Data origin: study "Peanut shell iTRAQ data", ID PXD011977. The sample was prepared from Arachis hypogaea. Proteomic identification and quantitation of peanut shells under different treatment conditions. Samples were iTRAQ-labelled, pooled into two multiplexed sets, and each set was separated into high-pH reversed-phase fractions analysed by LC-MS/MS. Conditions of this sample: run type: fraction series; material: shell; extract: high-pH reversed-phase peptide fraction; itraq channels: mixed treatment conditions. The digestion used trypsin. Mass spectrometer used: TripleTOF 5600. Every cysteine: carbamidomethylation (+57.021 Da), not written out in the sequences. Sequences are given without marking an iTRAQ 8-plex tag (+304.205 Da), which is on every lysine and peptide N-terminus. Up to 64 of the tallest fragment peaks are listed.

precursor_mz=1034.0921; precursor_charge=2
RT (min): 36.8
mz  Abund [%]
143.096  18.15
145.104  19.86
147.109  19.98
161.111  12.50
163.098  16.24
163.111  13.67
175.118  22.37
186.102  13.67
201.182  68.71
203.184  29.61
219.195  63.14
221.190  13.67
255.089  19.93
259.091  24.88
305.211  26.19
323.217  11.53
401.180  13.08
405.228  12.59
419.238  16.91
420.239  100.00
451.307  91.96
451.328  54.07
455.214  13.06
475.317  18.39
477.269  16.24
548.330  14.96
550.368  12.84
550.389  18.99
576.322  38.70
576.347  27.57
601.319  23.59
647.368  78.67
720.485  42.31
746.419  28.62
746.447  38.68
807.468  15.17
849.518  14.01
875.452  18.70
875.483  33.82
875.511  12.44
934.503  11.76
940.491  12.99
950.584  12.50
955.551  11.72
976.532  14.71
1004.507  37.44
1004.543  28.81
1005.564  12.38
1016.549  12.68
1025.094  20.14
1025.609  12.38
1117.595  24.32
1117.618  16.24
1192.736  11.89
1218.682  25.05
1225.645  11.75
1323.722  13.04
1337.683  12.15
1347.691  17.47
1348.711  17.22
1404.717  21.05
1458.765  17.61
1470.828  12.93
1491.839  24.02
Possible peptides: {"DGVAVEELTEGLVK": "very strong, 99%"}
Molecular formula: C77[13C]14H155N21[15N]2O30
Precursor error: -1.2 ppm
Bonds covered: 12 of 13
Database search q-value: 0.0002
Protein match: Stress-response A/B barrel domain-containing protein (Ahy_A03g017002, A0A445E527)
Protein positions: 22-35
Species: Arachis hypogaea
Precursor neutral mass: 2066.170 Da
Peak identities: 420.239 [b1]; 647.368 [b4]; 720.485 [y4]; 576.322 [b3]; 746.447 [b5]; 1004.507 [b7]; 875.483 [b6]; 746.419 [y11^2]; 305.211 [intact tag]; 1117.595 [b8]; 1491.839 [y11]; 1404.717 [b11]; 1025.094 [p-18^2]; 550.389 [y2]; 1347.691 [b10]; 477.269 [b2]; 548.330 [a3]; 849.518 [y5]; 950.584 [y6]